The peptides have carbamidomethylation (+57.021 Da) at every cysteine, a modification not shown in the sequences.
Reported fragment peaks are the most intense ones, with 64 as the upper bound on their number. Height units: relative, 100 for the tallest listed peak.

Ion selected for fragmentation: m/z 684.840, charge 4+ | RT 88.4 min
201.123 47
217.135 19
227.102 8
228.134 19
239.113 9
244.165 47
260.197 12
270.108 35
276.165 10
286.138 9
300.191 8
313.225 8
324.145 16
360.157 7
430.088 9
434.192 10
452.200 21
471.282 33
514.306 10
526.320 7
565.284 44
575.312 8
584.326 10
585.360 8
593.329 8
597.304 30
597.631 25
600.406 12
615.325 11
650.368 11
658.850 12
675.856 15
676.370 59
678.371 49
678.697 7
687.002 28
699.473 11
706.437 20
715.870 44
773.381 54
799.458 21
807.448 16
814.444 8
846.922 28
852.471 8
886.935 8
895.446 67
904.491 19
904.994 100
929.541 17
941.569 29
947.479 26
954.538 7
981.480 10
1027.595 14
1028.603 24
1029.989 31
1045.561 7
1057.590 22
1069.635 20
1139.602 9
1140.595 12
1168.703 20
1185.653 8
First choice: HWQILPGDPFDNSSRPSQVVAETR 99%
Calculated mass: 2735.3416 Da
Observed mass: 2735.331 Da
Order not fixed by the main ion series: H1-W2, G7-D8, S14-V19, V20-E22, T23-R24
Labelled peaks: 270.108 is int PGD, 276.165 is y2, 324.145 is b2, 360.157 is int DPF, 434.192 is b3-H2O, 452.200 is b3, 565.284 is b4, 575.312 is y5, 597.304 is y16 3+, 615.325 is y11 2+, 658.850 is y12 2+, 678.371 is b5, 687.002 is y19 3+, 715.870 is y13 2+, 773.381 is y14 2+, 814.444 is b7-H2O, 846.922 is y15 2+, 886.935 is y16-NH3 2+, 895.446 is y16 2+, 947.479 is b8, 981.480 is y18 2+, 1029.989 is y19 2+

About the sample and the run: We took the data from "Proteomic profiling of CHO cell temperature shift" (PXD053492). organism=Cricetulus griseus. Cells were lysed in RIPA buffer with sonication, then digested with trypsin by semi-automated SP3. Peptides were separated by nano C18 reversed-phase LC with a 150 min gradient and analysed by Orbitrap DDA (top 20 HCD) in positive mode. The sample: strain: CHO-K1 (monoclonal antibody producing); material: cells; medium: SFM-II; treatment: temperature shift to 31 °C. The peptides result from digestion with trypsin. Tandem mass spectra were obtained on Orbitrap Eclipse by means of HCD fragmentation.